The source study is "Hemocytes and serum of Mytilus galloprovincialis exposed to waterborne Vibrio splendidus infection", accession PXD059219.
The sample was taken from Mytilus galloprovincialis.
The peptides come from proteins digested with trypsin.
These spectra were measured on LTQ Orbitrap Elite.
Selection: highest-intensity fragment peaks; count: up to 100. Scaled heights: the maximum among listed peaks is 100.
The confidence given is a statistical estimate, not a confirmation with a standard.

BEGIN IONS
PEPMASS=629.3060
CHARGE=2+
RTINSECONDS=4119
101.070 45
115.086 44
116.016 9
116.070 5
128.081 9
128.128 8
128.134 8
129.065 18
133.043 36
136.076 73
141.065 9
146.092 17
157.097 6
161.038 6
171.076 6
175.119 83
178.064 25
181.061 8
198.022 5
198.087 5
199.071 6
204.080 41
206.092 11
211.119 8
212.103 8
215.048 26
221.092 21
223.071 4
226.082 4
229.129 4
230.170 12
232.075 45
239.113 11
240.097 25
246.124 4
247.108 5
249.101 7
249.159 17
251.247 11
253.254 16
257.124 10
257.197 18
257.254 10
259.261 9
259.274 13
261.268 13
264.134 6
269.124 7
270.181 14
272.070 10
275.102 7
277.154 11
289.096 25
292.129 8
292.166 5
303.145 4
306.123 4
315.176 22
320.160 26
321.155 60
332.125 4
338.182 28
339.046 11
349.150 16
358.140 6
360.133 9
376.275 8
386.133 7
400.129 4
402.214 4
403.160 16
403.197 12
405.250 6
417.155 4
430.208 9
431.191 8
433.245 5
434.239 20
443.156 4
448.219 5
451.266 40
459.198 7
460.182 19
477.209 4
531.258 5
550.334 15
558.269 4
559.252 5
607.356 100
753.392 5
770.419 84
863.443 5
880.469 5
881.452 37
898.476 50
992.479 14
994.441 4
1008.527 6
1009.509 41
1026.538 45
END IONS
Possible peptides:
- AC[Carbamidomethyl]QQYGVLYR 99%
Modifications: carbamidomethylation on C2; Chemical formula: C55H84N16O16S; Error: +0.2 ppm; Cleavages seen: 8 of 9; Neutral mass: 1256.597 Da
Labelled peaks: y1+ = 175.12 | y2+ = 338.18 | y3+ = 451.27 | y4+ = 550.33 | y5+ = 607.36 | y6+ = 770.42 | y7+ = 898.48 | y8+ = 1026.54 | b2+ = 232.08 | b3+ = 360.13 | y2-NH3+ = 321.16 | y3-NH3+ = 434.24 | y6-NH3+ = 753.39 | y7-NH3+ = 881.45 | y8-NH3+ = 1009.51 | a2+ = 204.08 | int. GV = 157.10 | int. YG = 221.09 | int. QQ-CO = 229.13 | int. LY-CO = 249.16 | int. QQ = 257.12 | int. QY-CO = 264.13 | int. GVL = 270.18 | int. LY = 277.15 | int. C[Carbamidomethyl]Q = 289.10 | int. QY = 292.13 | int. YGV = 320.16 | int. QYG = 349.15 | int. C[Carbamidomethyl]QQ = 417.16 | int. YGVL = 433.25 | int. QYGV = 448.22 | int. QQYG = 477.21 | imm(Q) = 101.07 | imm(C(cam)) = 133.04 | imm(Y) = 136.08